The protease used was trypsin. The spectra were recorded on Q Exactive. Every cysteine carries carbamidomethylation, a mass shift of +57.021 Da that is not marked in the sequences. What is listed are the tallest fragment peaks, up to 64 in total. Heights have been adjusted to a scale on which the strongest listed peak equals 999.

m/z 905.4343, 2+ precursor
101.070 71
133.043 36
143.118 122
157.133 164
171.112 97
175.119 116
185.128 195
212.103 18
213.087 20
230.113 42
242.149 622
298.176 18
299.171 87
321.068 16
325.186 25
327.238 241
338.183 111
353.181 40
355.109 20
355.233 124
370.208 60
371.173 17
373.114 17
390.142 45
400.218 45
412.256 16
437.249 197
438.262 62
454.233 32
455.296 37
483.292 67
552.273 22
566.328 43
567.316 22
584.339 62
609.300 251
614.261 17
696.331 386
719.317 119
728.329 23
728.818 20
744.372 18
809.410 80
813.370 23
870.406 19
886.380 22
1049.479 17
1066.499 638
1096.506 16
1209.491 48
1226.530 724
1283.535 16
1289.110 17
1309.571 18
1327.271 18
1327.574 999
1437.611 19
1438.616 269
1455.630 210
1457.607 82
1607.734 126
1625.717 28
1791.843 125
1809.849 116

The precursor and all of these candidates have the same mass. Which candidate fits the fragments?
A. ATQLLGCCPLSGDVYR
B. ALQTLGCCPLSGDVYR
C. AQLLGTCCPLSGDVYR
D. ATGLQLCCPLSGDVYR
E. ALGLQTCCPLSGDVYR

E, peptide ALGLQTCCPLSGDVYR.

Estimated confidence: 0.99
Identified fragments:
175.119  y1
338.183  y2
437.249  y3
552.273  y4
609.300  y5
696.331  y6
809.410  y7
1066.499  y9
1226.530  y10
1327.574  y11
1455.630  y12
728.329  y12 2+
1625.717  y14
813.370  y14 2+
185.128  b2
242.149  b3
355.233  b4
483.292  b5
584.339  b6
744.372  b7
1049.479  y9-NH3
1209.491  y10-NH3
1309.571  y11-H2O
1437.611  y12-H2O
1438.616  y12-NH3
719.317  y12-H2O 2+
1607.734  y14-H2O
566.328  b6-H2O
567.316  b6-NH3
886.380  b8-H2O
157.133  a2
327.238  a4
455.296  a5
1809.849  precursor
143.118  internal LG-CO
171.112  internal LG
212.103  internal QT-H2O
230.113  internal QT
298.176  internal PLS
299.171  internal GLQ
321.068  internal CC
371.173  internal CPL
390.142  internal QTC
400.218  internal GLQT
412.256  internal LGLQ
101.070  imm(Q)
133.043  imm(C(cam))